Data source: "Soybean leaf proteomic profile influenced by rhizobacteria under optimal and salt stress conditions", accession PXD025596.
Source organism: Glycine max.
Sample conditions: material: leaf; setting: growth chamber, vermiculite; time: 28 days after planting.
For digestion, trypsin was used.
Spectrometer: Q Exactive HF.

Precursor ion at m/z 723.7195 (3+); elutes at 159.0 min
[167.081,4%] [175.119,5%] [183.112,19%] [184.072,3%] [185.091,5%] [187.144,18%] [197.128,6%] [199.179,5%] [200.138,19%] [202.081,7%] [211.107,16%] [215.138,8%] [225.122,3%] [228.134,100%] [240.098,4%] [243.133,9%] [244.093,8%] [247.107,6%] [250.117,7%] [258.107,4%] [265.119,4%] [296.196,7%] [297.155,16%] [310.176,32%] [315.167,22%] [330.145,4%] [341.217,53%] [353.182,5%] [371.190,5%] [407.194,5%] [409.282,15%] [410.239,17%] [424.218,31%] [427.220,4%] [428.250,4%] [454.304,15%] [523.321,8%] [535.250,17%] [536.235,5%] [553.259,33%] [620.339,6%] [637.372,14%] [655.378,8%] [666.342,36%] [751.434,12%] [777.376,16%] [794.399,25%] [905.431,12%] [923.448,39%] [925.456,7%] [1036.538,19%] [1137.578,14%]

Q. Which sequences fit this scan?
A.
* LNLINSIYTTLEQLENYK: 99%

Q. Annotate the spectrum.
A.
mz,ion
184.072,NS-H2O internal
187.144,TL-CO internal
197.128,TL-H2O internal
200.138,a2
202.081,NS internal
211.107,b2-NH3
215.138,TL internal
225.122,LE-H2O internal
228.134,b2
240.098,EQ-H2O internal
243.133,LE internal
244.093,EN internal
247.107,YT-H2O internal
258.107,EQ internal
265.119,YT internal
297.155,INS-H2O internal
310.176,y2
315.167,INS internal
341.217,b3
353.182,LEQ-H2O internal
371.190,LEQ internal
407.194,y3-NH3
424.218,y3
428.250,LINS internal
454.304,b4
535.250,y4-H2O
536.235,y4-NH3
553.259,y4
637.372,b6-H2O
655.378,b6
666.342,y5
751.434,b7-NH3
777.376,y6-NH3
794.399,y6
905.431,y7-H2O
923.448,y7
1036.538,y8
1137.578,y9

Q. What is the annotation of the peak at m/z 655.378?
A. m/z 655.378 is labelled b6, which refers to the first 6 residues (LNLINS), charge 1+.

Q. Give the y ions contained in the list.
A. y2, y3, y4, y5, y6, y7, y8 and y9.

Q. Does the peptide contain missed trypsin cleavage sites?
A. Count: 0.

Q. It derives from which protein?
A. ATP synthase subunit b, chloroplastic (atpF, Q2PMS9), residues 108 to 125 (other genes whose proteins hold it: 1).